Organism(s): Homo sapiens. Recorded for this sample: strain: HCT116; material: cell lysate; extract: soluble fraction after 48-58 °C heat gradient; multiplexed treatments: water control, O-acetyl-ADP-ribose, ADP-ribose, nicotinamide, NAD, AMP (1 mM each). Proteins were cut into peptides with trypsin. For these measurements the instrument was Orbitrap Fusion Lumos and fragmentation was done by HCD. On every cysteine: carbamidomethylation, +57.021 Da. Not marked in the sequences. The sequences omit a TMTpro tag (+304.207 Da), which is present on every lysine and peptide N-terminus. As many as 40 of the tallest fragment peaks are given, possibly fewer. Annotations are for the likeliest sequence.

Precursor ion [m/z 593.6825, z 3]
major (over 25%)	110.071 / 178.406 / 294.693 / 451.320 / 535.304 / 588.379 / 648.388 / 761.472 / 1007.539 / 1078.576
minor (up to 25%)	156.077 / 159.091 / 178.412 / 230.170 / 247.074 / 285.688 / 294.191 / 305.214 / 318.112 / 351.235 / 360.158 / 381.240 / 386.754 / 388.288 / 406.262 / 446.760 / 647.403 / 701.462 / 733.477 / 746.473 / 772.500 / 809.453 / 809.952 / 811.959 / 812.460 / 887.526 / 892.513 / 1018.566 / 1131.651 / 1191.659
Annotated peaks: Imm-H 110.071, internal MD 247.074, y2++ 294.693, intact tag 305.214, internal MDA 318.112, y3++ 351.235, internal IMD 360.158, y4++ 386.754, b1+ 406.262, y1+ 451.320, b2+ 535.304, y2+ 588.379, b3+ 648.388, y3+ 701.462, a4+ 733.477, b4+ 761.472, y4+ 772.500, y5+ 887.526, b5+ 892.513, b6+ 1007.539, y6+ 1018.566, b7+ 1078.576, y7+ 1131.651, b8+ 1191.659
Call: TELIMDAIHK
Probability: 99%
PTMs: only the fixed ones
Monoisotopic mass: 1778.0257 Da
Intensity explained: 82%
Bonds covered: 9 of 9
Species: Homo sapiens
Observed mass: 1778.026 Da
Residues whose order the peaks leave open: none